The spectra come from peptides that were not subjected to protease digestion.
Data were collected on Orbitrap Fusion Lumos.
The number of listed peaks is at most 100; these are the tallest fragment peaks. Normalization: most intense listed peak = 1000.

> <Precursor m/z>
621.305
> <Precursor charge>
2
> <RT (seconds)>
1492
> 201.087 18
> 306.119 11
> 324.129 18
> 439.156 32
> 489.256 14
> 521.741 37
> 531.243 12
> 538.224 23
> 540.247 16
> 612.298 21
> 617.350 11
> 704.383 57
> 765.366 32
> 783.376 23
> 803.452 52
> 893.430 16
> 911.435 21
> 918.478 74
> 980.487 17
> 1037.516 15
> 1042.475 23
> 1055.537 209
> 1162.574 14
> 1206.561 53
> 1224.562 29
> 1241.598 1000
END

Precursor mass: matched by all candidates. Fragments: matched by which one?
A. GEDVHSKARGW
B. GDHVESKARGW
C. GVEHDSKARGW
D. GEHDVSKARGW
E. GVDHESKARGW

Result: D, GEHDVSKARGW. Matched b and y ion counts: 7 for A, 6 for B, 6 for C, 11 for D and 6 for E.

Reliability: 99%
Peak identities:
306.119 b3-H2O
324.129 b3
439.156 b4
489.256 y4
538.224 b5
612.298 precursor-H2O²⁺
617.350 y5
704.383 y6
803.452 y7
918.478 y8
980.487 b9
1037.516 b10
1055.537 y9
1241.598 precursor